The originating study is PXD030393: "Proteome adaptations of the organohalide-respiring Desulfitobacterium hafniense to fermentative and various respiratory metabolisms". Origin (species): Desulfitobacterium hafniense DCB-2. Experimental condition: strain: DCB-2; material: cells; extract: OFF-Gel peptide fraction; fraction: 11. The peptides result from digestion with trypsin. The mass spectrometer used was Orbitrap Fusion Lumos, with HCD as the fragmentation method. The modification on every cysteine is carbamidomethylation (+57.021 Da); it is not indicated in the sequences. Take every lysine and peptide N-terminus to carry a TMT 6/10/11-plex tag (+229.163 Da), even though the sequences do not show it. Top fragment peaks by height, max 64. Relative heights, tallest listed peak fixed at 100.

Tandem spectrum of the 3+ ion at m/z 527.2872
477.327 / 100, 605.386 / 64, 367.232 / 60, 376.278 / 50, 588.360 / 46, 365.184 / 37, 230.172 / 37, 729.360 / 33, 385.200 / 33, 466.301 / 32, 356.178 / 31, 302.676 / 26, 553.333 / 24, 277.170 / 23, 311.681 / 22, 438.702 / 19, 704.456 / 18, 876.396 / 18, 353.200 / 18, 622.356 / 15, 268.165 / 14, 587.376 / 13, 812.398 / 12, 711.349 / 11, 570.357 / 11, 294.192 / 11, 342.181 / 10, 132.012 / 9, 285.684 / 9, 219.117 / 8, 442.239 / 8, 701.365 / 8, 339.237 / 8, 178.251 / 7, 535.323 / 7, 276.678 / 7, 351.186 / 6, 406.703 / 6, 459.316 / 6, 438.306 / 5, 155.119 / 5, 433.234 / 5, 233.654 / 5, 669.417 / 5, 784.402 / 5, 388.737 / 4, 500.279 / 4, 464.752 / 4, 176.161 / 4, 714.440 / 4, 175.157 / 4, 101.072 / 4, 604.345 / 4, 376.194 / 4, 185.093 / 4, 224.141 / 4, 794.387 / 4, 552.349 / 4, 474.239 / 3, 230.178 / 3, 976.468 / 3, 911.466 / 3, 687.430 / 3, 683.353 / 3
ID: none found
Precursor neutral mass: 1578.840 Da